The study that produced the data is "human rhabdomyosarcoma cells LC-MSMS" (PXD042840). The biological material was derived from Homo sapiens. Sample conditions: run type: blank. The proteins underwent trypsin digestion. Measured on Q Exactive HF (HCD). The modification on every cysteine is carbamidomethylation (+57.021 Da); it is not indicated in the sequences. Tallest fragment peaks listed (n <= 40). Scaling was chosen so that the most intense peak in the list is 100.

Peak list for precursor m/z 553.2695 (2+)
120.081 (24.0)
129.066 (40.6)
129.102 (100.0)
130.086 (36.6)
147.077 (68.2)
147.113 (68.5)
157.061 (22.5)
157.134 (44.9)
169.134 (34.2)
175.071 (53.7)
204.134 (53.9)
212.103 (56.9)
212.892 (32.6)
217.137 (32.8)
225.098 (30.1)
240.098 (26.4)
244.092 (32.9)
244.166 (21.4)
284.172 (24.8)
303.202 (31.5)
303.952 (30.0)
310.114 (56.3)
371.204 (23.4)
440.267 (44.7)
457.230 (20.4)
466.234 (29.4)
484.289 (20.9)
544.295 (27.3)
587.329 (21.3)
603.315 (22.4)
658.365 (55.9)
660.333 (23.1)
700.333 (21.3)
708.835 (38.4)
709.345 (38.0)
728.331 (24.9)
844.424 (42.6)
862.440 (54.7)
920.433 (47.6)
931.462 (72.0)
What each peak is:
147.113 y1
204.134 y2
303.202 y3
587.329 y5
658.365 y6
844.424 y8
931.462 y9
466.234 y9^2
175.071 b2
129.102 y1-H2O
130.086 y1-NH3
457.230 y9-H2O^2
157.061 b2-H2O
244.092 b3-H2O
147.077 a2
120.081 F immonium
Rank 1: SSSGEAFHVGK
Posterior probability: 0.99
Mods: none
Precursor mass error: +4.0 ppm
Share of listed intensity explained: 47%
Cleavages seen: 7 of 10
Neutral mass: 1104.524 Da
Cleavage: one end was not made by the enzyme
Residues whose order the peaks leave open: G4-E5, F7-H8